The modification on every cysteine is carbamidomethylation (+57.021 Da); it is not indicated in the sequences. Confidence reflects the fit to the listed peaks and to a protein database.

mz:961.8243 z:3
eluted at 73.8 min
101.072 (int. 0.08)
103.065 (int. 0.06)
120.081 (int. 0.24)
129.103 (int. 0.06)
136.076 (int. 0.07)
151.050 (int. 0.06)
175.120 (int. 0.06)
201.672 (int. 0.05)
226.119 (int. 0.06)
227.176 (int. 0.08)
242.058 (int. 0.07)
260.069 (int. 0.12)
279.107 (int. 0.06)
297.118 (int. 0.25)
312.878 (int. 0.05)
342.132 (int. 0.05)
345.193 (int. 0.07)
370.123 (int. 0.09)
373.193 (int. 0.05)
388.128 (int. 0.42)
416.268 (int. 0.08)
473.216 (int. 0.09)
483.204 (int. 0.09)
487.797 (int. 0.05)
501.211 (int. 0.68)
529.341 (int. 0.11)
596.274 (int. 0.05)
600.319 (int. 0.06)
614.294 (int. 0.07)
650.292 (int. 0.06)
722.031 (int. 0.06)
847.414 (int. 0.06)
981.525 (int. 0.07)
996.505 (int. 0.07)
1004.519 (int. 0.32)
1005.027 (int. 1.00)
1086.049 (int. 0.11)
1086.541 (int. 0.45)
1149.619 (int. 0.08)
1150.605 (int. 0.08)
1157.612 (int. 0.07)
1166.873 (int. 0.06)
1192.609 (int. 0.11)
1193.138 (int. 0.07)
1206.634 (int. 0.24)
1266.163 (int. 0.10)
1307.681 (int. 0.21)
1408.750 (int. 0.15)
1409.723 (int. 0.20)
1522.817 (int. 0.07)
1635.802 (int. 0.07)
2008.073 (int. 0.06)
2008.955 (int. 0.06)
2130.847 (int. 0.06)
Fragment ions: 101.072 imm Q, 120.081 imm F, 136.076 imm Y, 175.120 y(1), 226.119 PGA internal, 227.176 LL internal, 242.058 b(2)-H2O, 260.069 b(2), 370.123 b(3)-H2O, 388.128 b(3), 416.268 y(3), 473.216 a(4), 483.204 b(4)-H2O, 501.211 b(4), 529.341 y(4), 596.274 b(5)-H2O, 614.294 b(5), 981.525 y(7), 1004.519 y(18)++, 1086.049 y(19)++, 1149.619 y(9), 1206.634 y(10), 1307.681 y(11), 1408.750 y(12)
Hits:
1. [Acetyl]-GCQLLVYPGAFNLTTGPAHWELLQR | very likely
Chemical formula: C132H199N35O36S
Theoretical neutral mass: 2882.4538 Da
Precursor mass error: -0.9 ppm
Intensity explained: 50%
Bonds covered: 14 of 24
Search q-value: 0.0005
Protein's organism: Homo sapiens
Precursor neutral mass: 2882.451 Da
Stretches of unproven order: G1-C2, P8-L13, P17-A18, H19-E21, L23-Q24

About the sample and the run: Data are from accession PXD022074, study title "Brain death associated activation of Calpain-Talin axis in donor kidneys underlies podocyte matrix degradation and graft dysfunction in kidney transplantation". The origin of the sample is Homo sapiens. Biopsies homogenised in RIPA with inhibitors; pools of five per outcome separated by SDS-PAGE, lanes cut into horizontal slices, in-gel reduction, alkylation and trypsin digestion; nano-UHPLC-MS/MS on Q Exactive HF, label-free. Sample conditions: run type: fraction series; material: kidney cortex biopsy, pooled; fraction: gel slice 17. The peptides result from digestion with trypsin. The measurements were made on Q Exactive HF.